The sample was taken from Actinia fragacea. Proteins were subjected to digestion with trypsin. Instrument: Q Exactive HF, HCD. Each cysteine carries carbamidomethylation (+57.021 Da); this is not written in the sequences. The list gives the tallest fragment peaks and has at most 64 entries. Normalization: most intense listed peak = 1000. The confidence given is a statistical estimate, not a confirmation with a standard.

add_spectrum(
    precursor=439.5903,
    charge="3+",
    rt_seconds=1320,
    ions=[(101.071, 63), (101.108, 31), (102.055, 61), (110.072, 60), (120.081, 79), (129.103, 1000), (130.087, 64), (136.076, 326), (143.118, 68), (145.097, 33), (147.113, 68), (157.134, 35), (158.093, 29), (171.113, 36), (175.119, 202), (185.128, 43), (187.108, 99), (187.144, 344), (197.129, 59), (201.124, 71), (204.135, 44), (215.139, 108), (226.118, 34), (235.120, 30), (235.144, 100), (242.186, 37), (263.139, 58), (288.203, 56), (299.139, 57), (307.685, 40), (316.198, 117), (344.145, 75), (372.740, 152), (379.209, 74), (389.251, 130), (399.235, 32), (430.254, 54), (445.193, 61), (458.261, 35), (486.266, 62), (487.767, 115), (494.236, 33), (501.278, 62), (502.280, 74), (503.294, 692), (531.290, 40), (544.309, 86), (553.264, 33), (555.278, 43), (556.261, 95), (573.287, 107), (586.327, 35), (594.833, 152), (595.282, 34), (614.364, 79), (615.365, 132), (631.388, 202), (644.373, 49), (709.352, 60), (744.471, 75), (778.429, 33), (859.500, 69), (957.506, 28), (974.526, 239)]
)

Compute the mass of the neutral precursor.
A neutral mass of 1315.749 Da follows from (m/z − 1.00728) × 3.

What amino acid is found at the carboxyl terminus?
Arginine [R].

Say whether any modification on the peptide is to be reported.
No, nothing to report.

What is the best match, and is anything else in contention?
{"KTIDDLKNTIR": "high"}

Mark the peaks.
101.108 a1
158.093 y1-NH3
175.119 y1
187.144 internal TI-CO
197.129 internal TI-H2O
215.139 internal TI
242.186 internal LK
288.203 y2
307.685 y5-NH3++
316.198 y5++
344.145 internal IDD
372.740 y6++
389.251 y3
430.254 y7++
445.193 internal TIDD
458.261 b4
486.266 y4-NH3
487.767 y8++
503.294 y4
544.309 y9++
555.278 b5-H2O
556.261 b5-NH3
573.287 b5
594.833 y10++
614.364 y5-NH3
631.388 y5
744.471 y6
859.500 y7
957.506 y8-NH3
974.526 y8

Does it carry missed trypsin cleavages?
Number missed: 2, directly after K1 and K7.